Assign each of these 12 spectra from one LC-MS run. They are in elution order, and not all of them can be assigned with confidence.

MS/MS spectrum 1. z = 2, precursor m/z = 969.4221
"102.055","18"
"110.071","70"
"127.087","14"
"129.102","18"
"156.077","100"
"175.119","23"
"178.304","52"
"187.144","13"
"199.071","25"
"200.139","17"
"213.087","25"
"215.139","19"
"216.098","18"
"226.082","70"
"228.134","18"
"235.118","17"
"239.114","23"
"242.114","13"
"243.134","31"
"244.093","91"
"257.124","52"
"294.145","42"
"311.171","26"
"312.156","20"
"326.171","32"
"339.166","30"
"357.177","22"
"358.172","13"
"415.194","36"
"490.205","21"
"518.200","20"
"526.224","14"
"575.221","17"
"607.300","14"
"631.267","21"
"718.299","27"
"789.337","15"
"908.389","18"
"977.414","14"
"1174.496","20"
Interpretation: ENLETLGGM(+15.99)STASSEGTTH
P(correct): 0.99
Calculated mass: 1936.8320 Da
Precursor mass error: -1.2 ppm
Explained peaks:
"102.055","18" [a1]
"110.071","70" [Imm-H]
"127.087","14" [unknown]
"129.102","18" [unknown]
"156.077","100" [y1]
"175.119","23" [unknown]
"178.304","52" [unknown]
"187.144","13" [internal TL-CO]
"199.071","25" [unknown]
"200.139","17" [internal NL-CO]
"213.087","25" [unknown]
"215.139","19" [internal TL]
"216.098","18" [a2]
"226.082","70" [b2-H2O]
"228.134","18" [internal NL]
"235.118","17" [unknown]
"239.114","23" [y2-H2O]
"242.114","13" [unknown]
"243.134","31" [internal LE]
"244.093","91" [b2]
"257.124","52" [y2]
"294.145","42" [unknown]
"311.171","26" [unknown]
"312.156","20" [unknown]
"326.171","32" [unknown]
"339.166","30" [b3-H2O]
"357.177","22" [b3]
"358.172","13" [y3]
"415.194","36" [y4]
"490.205","21" [unknown]
"518.200","20" [unknown]
"526.224","14" [y5-H2O]
"575.221","17" [unknown]
"607.300","14" [unknown]
"631.267","21" [y6]
"718.299","27" [y7]
"789.337","15" [y8]
"908.389","18" [unknown]
"977.414","14" [y10]
"1174.496","20" [y13-CH4SO]

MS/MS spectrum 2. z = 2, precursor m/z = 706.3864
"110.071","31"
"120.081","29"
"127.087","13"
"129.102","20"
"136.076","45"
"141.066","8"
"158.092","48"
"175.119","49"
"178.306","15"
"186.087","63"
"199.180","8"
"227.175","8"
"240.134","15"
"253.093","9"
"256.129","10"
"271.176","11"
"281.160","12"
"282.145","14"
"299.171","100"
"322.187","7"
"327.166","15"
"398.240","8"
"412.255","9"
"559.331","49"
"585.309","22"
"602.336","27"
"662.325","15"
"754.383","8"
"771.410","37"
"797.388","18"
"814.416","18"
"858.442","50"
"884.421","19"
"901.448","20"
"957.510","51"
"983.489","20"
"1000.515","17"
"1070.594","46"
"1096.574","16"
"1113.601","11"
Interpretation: NAIIVSPDAGGAK(+43.01)R
P(correct): 0.65
Explained peaks:
"110.071","31" [unknown]
"120.081","29" [unknown]
"127.087","13" [unknown]
"129.102","20" [unknown]
"136.076","45" [unknown]
"141.066","8" [unknown]
"158.092","48" [a2]
"175.119","49" [y1]
"178.306","15" [unknown]
"186.087","63" [b2]
"199.180","8" [internal II-CO]
"227.175","8" [internal II]
"240.134","15" [unknown]
"253.093","9" [unknown]
"256.129","10" [unknown]
"271.176","11" [a3]
"281.160","12" [b3-H2O]
"282.145","14" [b3-NH3]
"299.171","100" [b3]
"322.187","7" [unknown]
"327.166","15" [unknown]
"398.240","8" [unknown]
"412.255","9" [b4]
"559.331","49" [unknown]
"585.309","22" [y6-NH3]
"602.336","27" [y6]
"662.325","15" [unknown]
"754.383","8" [unknown]
"771.410","37" [unknown]
"797.388","18" [y8-NH3]
"814.416","18" [y8]
"858.442","50" [unknown]
"884.421","19" [y9-NH3]
"901.448","20" [y9]
"957.510","51" [unknown]
"983.489","20" [y10-NH3]
"1000.515","17" [y10]
"1070.594","46" [unknown]
"1096.574","16" [y11-NH3]
"1113.601","11" [y11]

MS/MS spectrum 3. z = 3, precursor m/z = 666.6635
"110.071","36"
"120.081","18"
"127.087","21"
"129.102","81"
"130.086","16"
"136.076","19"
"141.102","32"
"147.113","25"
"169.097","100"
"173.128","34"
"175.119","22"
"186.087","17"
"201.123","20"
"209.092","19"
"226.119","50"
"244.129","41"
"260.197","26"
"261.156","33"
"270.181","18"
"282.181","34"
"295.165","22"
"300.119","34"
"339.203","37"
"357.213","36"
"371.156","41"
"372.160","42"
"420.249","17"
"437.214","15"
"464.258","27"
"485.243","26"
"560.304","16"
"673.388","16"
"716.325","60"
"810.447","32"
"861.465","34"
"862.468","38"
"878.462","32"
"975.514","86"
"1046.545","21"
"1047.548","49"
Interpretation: LSGGQSEEEATVHLDAINK
P(correct): 0.90
Calculated mass: 1996.9702 Da
Precursor mass error: -0.7 ppm
Explained peaks:
"110.071","36" [Imm-H]
"120.081","18" [unknown]
"127.087","21" [unknown]
"129.102","81" [y1-H2O]
"130.086","16" [y1-NH3]
"136.076","19" [unknown]
"141.102","32" [unknown]
"147.113","25" [y1]
"169.097","100" [unknown]
"173.128","34" [a2]
"175.119","22" [unknown]
"186.087","17" [unknown]
"201.123","20" [b2]
"209.092","19" [unknown]
"226.119","50" [unknown]
"244.129","41" [y2-NH3]
"260.197","26" [unknown]
"261.156","33" [y2]
"270.181","18" [unknown]
"282.181","34" [unknown]
"295.165","22" [unknown]
"300.119","34" [unknown]
"339.203","37" [unknown]
"357.213","36" [y3-NH3]
"371.156","41" [unknown]
"372.160","42" [unknown]
"420.249","17" [unknown]
"437.214","15" [internal HLDA]
"464.258","27" [unknown]
"485.243","26" [unknown]
"560.304","16" [y5]
"673.388","16" [y6]
"716.325","60" [unknown]
"810.447","32" [y7]
"861.465","34" [unknown]
"862.468","38" [unknown]
"878.462","32" [unknown]
"975.514","86" [unknown]
"1046.545","21" [unknown]
"1047.548","49" [unknown]

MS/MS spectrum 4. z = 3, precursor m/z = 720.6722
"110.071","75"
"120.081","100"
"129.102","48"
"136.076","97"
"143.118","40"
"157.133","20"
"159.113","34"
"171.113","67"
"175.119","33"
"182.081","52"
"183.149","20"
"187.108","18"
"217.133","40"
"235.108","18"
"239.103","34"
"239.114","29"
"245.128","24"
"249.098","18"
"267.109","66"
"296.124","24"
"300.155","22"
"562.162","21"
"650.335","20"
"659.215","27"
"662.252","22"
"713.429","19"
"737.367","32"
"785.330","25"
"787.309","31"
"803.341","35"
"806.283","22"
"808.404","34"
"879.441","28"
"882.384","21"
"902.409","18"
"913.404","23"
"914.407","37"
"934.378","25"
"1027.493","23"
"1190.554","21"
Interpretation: VALDFEQEM(+15.99)TTAASSSSLEK
P(correct): 0.90
Calculated mass: 2158.9940 Da
Precursor mass error: +0.4 ppm
Explained peaks:
"110.071","75" [unknown]
"120.081","100" [Imm-F]
"129.102","48" [y1-H2O]
"136.076","97" [unknown]
"143.118","40" [a2]
"157.133","20" [unknown]
"159.113","34" [unknown]
"171.113","67" [b2]
"175.119","33" [unknown]
"182.081","52" [unknown]
"183.149","20" [unknown]
"187.108","18" [unknown]
"217.133","40" [unknown]
"235.108","18" [unknown]
"239.103","34" [unknown]
"239.114","29" [unknown]
"245.128","24" [unknown]
"249.098","18" [unknown]
"267.109","66" [unknown]
"296.124","24" [unknown]
"300.155","22" [internal ALD]
"562.162","21" [unknown]
"650.335","20" [y6]
"659.215","27" [unknown]
"662.252","22" [unknown]
"713.429","19" [unknown]
"737.367","32" [y7]
"785.330","25" [unknown]
"787.309","31" [unknown]
"803.341","35" [unknown]
"806.283","22" [unknown]
"808.404","34" [y8]
"879.441","28" [y9]
"882.384","21" [unknown]
"902.409","18" [unknown]
"913.404","23" [unknown]
"914.407","37" [unknown]
"934.378","25" [unknown]
"1027.493","23" [unknown]
"1190.554","21" [unknown]

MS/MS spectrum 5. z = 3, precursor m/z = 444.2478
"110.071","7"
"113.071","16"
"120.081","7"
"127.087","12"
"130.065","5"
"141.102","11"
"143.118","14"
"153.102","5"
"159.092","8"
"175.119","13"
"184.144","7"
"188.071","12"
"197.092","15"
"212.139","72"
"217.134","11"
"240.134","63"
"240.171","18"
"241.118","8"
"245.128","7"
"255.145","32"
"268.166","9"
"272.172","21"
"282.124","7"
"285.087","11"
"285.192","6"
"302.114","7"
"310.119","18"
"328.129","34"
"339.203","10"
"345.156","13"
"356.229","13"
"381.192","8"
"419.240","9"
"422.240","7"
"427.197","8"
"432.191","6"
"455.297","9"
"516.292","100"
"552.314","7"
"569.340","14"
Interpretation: (+43.01)-KLAVNM(+15.99)VPFPR
P(correct): 0.65
Next best: K(+43.01)LAVNM(+15.99)VPFPR (confidence 0.25)
Explained peaks for the leading candidate:
"110.071","7" [unknown]
"113.071","16" [unknown]
"120.081","7" [Imm-F]
"127.087","12" [unknown]
"130.065","5" [unknown]
"141.102","11" [unknown]
"143.118","14" [unknown]
"153.102","5" [unknown]
"159.092","8" [unknown]
"175.119","13" [y1]
"184.144","7" [unknown]
"188.071","12" [unknown]
"197.092","15" [unknown]
"212.139","72" [unknown]
"217.134","11" [unknown]
"240.134","63" [unknown]
"240.171","18" [unknown]
"241.118","8" [unknown]
"245.128","7" [unknown]
"255.145","32" [y2-NH3]
"268.166","9" [b2-NH3]
"272.172","21" [y2]
"282.124","7" [unknown]
"285.087","11" [unknown]
"285.192","6" [b2]
"302.114","7" [unknown]
"310.119","18" [unknown]
"328.129","34" [unknown]
"339.203","10" [b3-NH3]
"345.156","13" [unknown]
"356.229","13" [b3]
"381.192","8" [unknown]
"419.240","9" [y3]
"422.240","7" [unknown]
"427.197","8" [unknown]
"432.191","6" [internal AVNM(+15.99)]
"455.297","9" [b4]
"516.292","100" [y4]
"552.314","7" [b5-NH3]
"569.340","14" [b5]

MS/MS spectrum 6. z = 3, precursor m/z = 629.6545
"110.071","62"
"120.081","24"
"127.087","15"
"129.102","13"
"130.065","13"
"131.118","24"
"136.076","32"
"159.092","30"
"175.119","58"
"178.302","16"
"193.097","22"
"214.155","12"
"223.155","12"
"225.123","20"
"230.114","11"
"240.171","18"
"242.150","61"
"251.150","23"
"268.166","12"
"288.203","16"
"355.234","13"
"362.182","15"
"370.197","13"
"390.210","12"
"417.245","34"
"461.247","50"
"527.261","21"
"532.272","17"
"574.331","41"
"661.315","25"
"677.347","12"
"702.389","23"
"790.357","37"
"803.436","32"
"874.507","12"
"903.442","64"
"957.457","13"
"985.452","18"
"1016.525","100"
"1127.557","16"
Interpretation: GYLVGHN(+0.98)GWVTQIATNR
P(correct): 0.80
Explained peaks:
"110.071","62" [Imm-H]
"120.081","24" [unknown]
"127.087","15" [unknown]
"129.102","13" [unknown]
"130.065","13" [unknown]
"131.118","24" [unknown]
"136.076","32" [Imm-Y]
"159.092","30" [Imm-W]
"175.119","58" [y1]
"178.302","16" [unknown]
"193.097","22" [a2]
"214.155","12" [unknown]
"223.155","12" [unknown]
"225.123","20" [unknown]
"230.114","11" [unknown]
"240.171","18" [unknown]
"242.150","61" [unknown]
"251.150","23" [unknown]
"268.166","12" [unknown]
"288.203","16" [unknown]
"355.234","13" [unknown]
"362.182","15" [unknown]
"370.197","13" [unknown]
"390.210","12" [y3]
"417.245","34" [unknown]
"461.247","50" [y4]
"527.261","21" [unknown]
"532.272","17" [unknown]
"574.331","41" [y5]
"661.315","25" [unknown]
"677.347","12" [unknown]
"702.389","23" [y6]
"790.357","37" [unknown]
"803.436","32" [y7]
"874.507","12" [unknown]
"903.442","64" [unknown]
"957.457","13" [a9]
"985.452","18" [b9]
"1016.525","100" [unknown]
"1127.557","16" [unknown]

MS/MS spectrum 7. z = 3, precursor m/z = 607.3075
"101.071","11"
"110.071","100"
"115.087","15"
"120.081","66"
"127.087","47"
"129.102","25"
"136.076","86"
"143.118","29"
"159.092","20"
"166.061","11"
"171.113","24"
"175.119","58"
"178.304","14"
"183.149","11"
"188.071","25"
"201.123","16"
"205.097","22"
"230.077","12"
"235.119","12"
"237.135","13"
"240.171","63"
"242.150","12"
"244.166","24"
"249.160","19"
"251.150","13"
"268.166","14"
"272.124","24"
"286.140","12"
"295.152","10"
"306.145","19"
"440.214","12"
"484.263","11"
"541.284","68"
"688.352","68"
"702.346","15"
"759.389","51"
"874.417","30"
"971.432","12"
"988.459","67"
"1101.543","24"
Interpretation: K(+43.01)LGDVYINDAFGTAHR
P(correct): 0.70
Next best: (+43.01)-KLGDVYINDAFGTAHR (confidence 0.15)
Explained peaks for the leading candidate:
"101.071","11" [unknown]
"110.071","100" [Imm-H]
"115.087","15" [unknown]
"120.081","66" [Imm-F]
"127.087","47" [unknown]
"129.102","25" [unknown]
"136.076","86" [Imm-Y]
"143.118","29" [internal LG-CO]
"159.092","20" [unknown]
"166.061","11" [unknown]
"171.113","24" [internal LG]
"175.119","58" [y1]
"178.304","14" [unknown]
"183.149","11" [unknown]
"188.071","25" [unknown]
"201.123","16" [unknown]
"205.097","22" [internal FG]
"230.077","12" [internal ND]
"235.119","12" [unknown]
"237.135","13" [unknown]
"240.171","63" [unknown]
"242.150","12" [unknown]
"244.166","24" [unknown]
"249.160","19" [unknown]
"251.150","13" [unknown]
"268.166","14" [b2-NH3]
"272.124","24" [internal GDV]
"286.140","12" [internal LGD]
"295.152","10" [y2-NH3]
"306.145","19" [internal FGT]
"440.214","12" [b4-NH3]
"484.263","11" [y4]
"541.284","68" [y5]
"688.352","68" [y6]
"702.346","15" [b6-NH3]
"759.389","51" [y7]
"874.417","30" [y8]
"971.432","12" [y9-NH3]
"988.459","67" [y9]
"1101.543","24" [y10]

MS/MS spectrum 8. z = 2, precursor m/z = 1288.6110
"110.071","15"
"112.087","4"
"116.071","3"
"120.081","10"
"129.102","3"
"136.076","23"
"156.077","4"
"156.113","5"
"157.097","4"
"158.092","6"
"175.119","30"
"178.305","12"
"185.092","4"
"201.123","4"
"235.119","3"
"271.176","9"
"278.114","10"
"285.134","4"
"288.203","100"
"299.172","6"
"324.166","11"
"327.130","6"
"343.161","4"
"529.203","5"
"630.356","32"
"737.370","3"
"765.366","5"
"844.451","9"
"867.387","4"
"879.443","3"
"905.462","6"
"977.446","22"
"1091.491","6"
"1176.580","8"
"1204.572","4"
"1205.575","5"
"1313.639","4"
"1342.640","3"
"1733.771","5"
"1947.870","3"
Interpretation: GGYFPSRPDNIHFEDVDGVADIR
P(correct): 0.90
Calculated mass: 2575.2092 Da
Precursor mass error: -0.7 ppm
Explained peaks:
"110.071","15" [Imm-H]
"112.087","4" [Imm-R-NH3]
"116.071","3" [unknown]
"120.081","10" [Imm-F]
"129.102","3" [internal GV-CO]
"136.076","23" [Imm-Y]
"156.077","4" [unknown]
"156.113","5" [unknown]
"157.097","4" [internal GV]
"158.092","6" [y1-NH3]
"175.119","30" [y1]
"178.305","12" [unknown]
"185.092","4" [internal PS]
"201.123","4" [unknown]
"235.119","3" [unknown]
"271.176","9" [y2-NH3]
"278.114","10" [b3]
"285.134","4" [internal HF]
"288.203","100" [y2]
"299.172","6" [unknown]
"324.166","11" [unknown]
"327.130","6" [internal PDN]
"343.161","4" [internal DNI]
"529.203","5" [internal HFED]
"630.356","32" [y6]
"737.370","3" [a7]
"765.366","5" [b7]
"844.451","9" [y8]
"867.387","4" [unknown]
"879.443","3" [unknown]
"905.462","6" [unknown]
"977.446","22" [b9]
"1091.491","6" [b10]
"1176.580","8" [a11]
"1204.572","4" [b11]
"1205.575","5" [b11 isotope]
"1313.639","4" [unknown]
"1342.640","3" [unknown]
"1733.771","5" [unknown]
"1947.870","3" [unknown]

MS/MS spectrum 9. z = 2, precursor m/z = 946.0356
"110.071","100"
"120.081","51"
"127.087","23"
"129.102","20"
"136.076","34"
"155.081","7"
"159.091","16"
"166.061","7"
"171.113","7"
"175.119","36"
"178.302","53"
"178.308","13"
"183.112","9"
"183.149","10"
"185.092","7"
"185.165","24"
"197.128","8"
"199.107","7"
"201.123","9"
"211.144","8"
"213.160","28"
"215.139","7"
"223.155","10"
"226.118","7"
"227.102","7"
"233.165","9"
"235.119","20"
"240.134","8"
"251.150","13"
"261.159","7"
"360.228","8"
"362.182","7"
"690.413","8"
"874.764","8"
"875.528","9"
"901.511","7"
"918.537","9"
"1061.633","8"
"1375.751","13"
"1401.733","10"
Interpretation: unidentified

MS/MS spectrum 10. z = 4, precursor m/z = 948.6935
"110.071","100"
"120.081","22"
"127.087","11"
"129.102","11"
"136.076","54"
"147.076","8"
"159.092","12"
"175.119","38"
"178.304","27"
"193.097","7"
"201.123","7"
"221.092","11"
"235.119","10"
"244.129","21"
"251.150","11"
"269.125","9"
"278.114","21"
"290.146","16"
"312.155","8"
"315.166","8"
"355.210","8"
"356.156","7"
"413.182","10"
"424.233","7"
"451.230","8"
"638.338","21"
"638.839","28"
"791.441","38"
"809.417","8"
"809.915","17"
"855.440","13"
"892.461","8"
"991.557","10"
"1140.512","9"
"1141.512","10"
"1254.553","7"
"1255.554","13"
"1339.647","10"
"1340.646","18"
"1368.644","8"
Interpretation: YGGYFPSRPDNIHFEDVDGVADIRDM(+15.99)LLYEDR with an M+1 precursor
P(correct): 0.60
Explained peaks:
"110.071","100" [Imm-H]
"120.081","22" [Imm-F]
"127.087","11" [unknown]
"129.102","11" [unknown]
"136.076","54" [Imm-Y]
"147.076","8" [unknown]
"159.092","12" [unknown]
"175.119","38" [y1]
"178.304","27" [unknown]
"193.097","7" [a2]
"201.123","7" [unknown]
"221.092","11" [b2]
"235.119","10" [unknown]
"244.129","21" [unknown]
"251.150","11" [internal IH]
"269.125","9" [unknown]
"278.114","21" [b3]
"290.146","16" [y2]
"312.155","8" [unknown]
"315.166","8" [unknown]
"355.210","8" [unknown]
"356.156","7" [unknown]
"413.182","10" [unknown]
"424.233","7" [unknown]
"451.230","8" [unknown]
"638.338","21" [unknown]
"638.839","28" [unknown]
"791.441","38" [unknown]
"809.417","8" [unknown]
"809.915","17" [unknown]
"855.440","13" [unknown]
"892.461","8" [unknown]
"991.557","10" [unknown]
"1140.512","9" [b10]
"1141.512","10" [b10 isotope]
"1254.553","7" [b11]
"1255.554","13" [b11 isotope]
"1339.647","10" [unknown]
"1340.646","18" [unknown]
"1368.644","8" [unknown]

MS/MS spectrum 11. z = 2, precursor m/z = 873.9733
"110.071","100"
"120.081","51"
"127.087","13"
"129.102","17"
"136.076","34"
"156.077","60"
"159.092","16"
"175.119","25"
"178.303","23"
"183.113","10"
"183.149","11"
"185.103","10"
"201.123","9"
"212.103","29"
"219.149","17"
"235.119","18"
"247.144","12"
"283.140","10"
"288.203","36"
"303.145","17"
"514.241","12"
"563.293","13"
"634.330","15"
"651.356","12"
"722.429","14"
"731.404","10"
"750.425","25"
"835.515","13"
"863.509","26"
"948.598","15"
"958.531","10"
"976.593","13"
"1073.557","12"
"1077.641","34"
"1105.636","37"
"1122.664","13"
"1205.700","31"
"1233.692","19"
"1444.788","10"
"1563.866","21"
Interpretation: VFISNIDNLGATVDLR
P(correct): 0.90
Calculated mass: 1745.9312 Da
Precursor mass error: +0.5 ppm
Explained peaks:
"110.071","100" [unknown]
"120.081","51" [Imm-F]
"127.087","13" [unknown]
"129.102","17" [unknown]
"136.076","34" [unknown]
"156.077","60" [unknown]
"159.092","16" [unknown]
"175.119","25" [y1]
"178.303","23" [unknown]
"183.113","10" [unknown]
"183.149","11" [unknown]
"185.103","10" [unknown]
"201.123","9" [unknown]
"212.103","29" [unknown]
"219.149","17" [a2]
"235.119","18" [unknown]
"247.144","12" [b2]
"283.140","10" [unknown]
"288.203","36" [y2]
"303.145","17" [unknown]
"514.241","12" [unknown]
"563.293","13" [unknown]
"634.330","15" [unknown]
"651.356","12" [unknown]
"722.429","14" [unknown]
"731.404","10" [y7]
"750.425","25" [unknown]
"835.515","13" [unknown]
"863.509","26" [unknown]
"948.598","15" [unknown]
"958.531","10" [y9]
"976.593","13" [unknown]
"1073.557","12" [b10]
"1077.641","34" [unknown]
"1105.636","37" [unknown]
"1122.664","13" [unknown]
"1205.700","31" [unknown]
"1233.692","19" [unknown]
"1444.788","10" [unknown]
"1563.866","21" [unknown]

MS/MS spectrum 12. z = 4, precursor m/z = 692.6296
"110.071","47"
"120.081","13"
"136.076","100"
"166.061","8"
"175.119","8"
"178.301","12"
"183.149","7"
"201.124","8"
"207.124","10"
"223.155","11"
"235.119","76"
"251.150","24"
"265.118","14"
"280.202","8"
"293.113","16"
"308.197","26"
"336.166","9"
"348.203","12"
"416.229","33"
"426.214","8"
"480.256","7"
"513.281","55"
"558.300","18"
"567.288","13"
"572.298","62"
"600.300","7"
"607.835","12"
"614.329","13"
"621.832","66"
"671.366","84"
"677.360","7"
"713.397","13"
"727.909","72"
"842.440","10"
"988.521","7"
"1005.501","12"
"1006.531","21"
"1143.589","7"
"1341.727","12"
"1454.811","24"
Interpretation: unidentified

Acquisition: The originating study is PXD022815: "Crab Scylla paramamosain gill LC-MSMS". Derived from Scylla paramamosain. Gill proteins extracted with 8 M urea and sonication, cleaned up, separated by SDS-PAGE in five fractions, in-gel trypsin digestion, fractions pooled; C18 nanoLC with 194 min gradient on Orbitrap Fusion Lumos, DDA HCD; MaxQuant LFQ. Cleavage enzyme: trypsin. Fragmentation by HCD; spectra measured on Orbitrap Fusion Lumos.